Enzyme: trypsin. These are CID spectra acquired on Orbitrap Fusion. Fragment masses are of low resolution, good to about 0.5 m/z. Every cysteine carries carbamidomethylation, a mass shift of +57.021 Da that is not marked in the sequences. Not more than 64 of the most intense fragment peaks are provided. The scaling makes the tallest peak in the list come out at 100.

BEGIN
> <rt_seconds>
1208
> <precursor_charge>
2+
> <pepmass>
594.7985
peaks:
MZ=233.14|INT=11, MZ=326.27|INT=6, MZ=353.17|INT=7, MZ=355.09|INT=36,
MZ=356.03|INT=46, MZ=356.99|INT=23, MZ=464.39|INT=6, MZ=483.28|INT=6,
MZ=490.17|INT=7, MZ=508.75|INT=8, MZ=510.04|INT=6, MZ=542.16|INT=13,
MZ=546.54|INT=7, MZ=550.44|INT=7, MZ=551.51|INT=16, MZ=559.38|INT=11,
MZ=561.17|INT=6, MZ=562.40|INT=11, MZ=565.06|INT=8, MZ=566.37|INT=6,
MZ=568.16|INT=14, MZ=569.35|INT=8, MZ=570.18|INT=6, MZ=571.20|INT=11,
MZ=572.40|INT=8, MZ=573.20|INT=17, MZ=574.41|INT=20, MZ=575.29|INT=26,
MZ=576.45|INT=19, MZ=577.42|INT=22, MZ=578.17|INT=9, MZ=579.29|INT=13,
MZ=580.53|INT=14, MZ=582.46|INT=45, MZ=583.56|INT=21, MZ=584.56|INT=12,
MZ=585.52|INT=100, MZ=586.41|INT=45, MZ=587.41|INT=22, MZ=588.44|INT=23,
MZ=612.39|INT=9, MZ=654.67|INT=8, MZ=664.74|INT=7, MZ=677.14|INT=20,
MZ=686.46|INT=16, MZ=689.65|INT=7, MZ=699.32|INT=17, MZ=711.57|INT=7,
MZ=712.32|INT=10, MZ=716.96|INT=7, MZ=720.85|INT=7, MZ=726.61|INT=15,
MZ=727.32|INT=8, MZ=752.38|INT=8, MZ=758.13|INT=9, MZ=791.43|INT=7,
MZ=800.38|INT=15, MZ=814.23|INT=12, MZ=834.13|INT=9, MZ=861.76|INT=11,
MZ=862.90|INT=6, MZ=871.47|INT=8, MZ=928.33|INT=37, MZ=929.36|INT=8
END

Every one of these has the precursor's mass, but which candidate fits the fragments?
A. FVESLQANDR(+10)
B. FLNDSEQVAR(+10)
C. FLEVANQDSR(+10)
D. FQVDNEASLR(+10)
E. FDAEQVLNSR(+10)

Option: B; peptide: FLNDSEQVAR(+10).

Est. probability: 99%
Explained peaks: 355.09 (y3), 483.28 (y4), 612.39 (y5), 699.32 (y6), 814.23 (y7), 928.33 (y8), 490.17 (b4), 834.13 (b7), 233.14 (a2), 585.52 (p-H2O²⁺), 929.36 (y8+i)